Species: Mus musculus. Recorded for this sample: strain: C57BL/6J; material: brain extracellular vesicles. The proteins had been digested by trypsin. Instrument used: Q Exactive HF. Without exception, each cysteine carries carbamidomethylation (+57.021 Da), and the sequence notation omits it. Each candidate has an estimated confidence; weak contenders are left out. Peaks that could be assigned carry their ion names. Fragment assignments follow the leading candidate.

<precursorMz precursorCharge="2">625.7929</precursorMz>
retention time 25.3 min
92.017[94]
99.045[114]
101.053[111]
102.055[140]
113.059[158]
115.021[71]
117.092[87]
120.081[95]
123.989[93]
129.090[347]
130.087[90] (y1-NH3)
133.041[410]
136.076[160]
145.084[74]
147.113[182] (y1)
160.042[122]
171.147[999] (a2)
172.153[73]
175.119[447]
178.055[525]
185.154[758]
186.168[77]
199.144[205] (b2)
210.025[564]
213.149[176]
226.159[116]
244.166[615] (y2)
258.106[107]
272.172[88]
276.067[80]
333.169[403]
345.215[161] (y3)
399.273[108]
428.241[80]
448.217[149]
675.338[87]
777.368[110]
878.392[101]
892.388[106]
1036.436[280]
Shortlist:
1. VVCDGM(ox)DLTPK - 99%
Modified residues: oxidation on M6 | Chemical formula: C51H87N13O19S2 | Monoisotopic mass: 1249.5683 Da | Source protein: Diacylglycerol kinase zeta (Dgkz, Q80UP3) | Species: Mus musculus | Residues the ladder does not order: C3-L8